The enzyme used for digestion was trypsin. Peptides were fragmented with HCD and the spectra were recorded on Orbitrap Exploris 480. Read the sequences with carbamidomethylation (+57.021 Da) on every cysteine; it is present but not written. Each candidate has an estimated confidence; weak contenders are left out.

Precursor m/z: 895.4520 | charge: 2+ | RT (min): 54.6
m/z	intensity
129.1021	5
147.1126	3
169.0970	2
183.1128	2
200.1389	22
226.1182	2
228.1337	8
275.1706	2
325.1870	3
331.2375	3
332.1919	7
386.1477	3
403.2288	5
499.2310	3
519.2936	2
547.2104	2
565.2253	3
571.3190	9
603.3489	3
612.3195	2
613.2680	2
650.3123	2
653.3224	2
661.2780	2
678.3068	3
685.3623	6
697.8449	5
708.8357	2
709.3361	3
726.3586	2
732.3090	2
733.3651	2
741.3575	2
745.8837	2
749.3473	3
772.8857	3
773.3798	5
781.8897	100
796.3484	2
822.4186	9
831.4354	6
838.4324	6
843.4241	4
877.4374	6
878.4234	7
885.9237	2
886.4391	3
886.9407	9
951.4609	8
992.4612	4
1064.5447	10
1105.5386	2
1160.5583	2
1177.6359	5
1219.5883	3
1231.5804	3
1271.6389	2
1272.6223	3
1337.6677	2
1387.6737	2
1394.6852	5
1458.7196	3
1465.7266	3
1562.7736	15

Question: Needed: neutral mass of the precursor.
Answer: 1788.889 Da, where the mass equals 2 times (m/z − 1.00728).

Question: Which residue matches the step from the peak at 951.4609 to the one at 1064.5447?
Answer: The gap equals 113.0838 and corresponds to leucine or isoleucine (L/I), which has a residue mass of 113.0841.

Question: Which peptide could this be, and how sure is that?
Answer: NLPAGCILEHNPAAGQK, probability 99%

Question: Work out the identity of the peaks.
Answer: 781.8897 y15^2+, 200.1389 a2, 1562.7736 y15, 1064.5447 y10, 822.4186 y8, 571.3190 y6, 886.9407 precursor-17^2+, 228.1337 b2, 951.4609 y9, 332.1919 y3, 838.4324 y16^2+, 685.3623 y7, 1394.6852 y13, 1177.6359 y11, 697.8449 y13^2+, 773.3798 y15-17^2+, 403.2288 y4, 129.1021 y1-18, 772.8857 y15-18^2+, 325.1870 b3, 1465.7266 y14, 1219.5883 b11, 147.1126 y1, 386.1477 internal-PAGC, 886.4391 precursor-18^2+, 499.2310 internal-PAGCI, 1458.7196 b14, 709.3361 b7-17, 733.3651 y14^2+, 612.3195 internal-PAGCIL, 1337.6677 y12, 226.1182 internal-PAG, 1105.5386 b10, 1387.6737 b13, 726.3586 b7, 275.1706 y2, 650.3123 b12-17^2+, 169.0970 internal-PA